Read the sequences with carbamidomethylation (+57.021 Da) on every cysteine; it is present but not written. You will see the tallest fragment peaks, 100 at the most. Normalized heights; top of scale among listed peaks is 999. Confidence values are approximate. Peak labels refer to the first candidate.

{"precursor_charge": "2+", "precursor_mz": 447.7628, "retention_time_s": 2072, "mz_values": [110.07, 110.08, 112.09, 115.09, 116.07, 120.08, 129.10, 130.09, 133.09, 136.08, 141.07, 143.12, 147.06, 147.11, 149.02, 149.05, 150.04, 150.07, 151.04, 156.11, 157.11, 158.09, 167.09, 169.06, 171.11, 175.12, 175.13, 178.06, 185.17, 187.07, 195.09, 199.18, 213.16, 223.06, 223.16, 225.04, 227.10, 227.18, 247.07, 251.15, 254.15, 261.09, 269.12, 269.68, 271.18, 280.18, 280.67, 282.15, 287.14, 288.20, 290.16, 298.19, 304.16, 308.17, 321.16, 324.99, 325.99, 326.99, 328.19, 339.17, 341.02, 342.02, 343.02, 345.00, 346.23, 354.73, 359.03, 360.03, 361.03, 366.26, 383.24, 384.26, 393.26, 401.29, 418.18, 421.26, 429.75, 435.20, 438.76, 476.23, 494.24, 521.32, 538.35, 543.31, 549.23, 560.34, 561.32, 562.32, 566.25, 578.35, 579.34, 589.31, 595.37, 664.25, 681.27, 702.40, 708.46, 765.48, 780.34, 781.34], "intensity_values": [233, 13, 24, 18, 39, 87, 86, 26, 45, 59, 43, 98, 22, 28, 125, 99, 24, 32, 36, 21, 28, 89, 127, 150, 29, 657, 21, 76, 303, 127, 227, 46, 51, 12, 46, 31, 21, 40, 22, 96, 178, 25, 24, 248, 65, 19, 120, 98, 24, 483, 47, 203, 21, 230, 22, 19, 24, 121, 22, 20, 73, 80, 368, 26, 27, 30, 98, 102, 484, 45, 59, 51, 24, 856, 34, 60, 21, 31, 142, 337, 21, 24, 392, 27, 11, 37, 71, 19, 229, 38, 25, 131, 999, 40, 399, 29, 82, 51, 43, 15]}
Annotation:
m/z 175.12: y1 +R
m/z 288.20: y2 +L
m/z 401.29: y3 +L
m/z 538.35: y4 +H
m/z 269.68: y4 2+
m/z 595.37: y5 +G
m/z 298.19: y5 2+
m/z 708.46: y6 +I
m/z 354.73: y6 2+
m/z 765.48: y7 +G
m/z 383.24: y7 2+
m/z 187.07: b2 +Q(deam)G
m/z 494.24: b5 +IGH
m/z 304.16: b6 2+ +L
m/z 157.11: y1-H2O
m/z 158.09: y1-NH3
m/z 271.18: y2-NH3
m/z 384.26: y3-NH3
m/z 521.32: y4-NH3
m/z 578.35: y5-NH3
m/z 169.06: b2-H2O
m/z 282.15: b3-H2O
m/z 339.17: b4-H2O
m/z 476.23: b5-H2O
m/z 589.31: b6-H2O
m/z 702.40: b7-H2O
m/z 438.76: p-H2O 2+
m/z 143.12: internal GI-CO
m/z 167.09: internal GH-CO
m/z 171.11: internal GI
m/z 195.09: internal GH
m/z 199.18: internal LL-CO
m/z 223.16: internal HL-CO
m/z 227.18: internal LL
m/z 251.15: internal HL
m/z 308.17: internal IGH
m/z 421.26: internal IGHL
m/z 110.07: Imm-H
m/z 112.09: Imm-R-NH3
Proposed sequence: Q(deam)GIGHLLR
Reliability: very strong
Mods: deamidation on Q1 | Backbone bonds with an ion: 7 of 7 | Stretches of unproven order: none

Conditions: The sample was sourced from Homo sapiens. Proteolysis: trypsin. Fragmentation by HCD.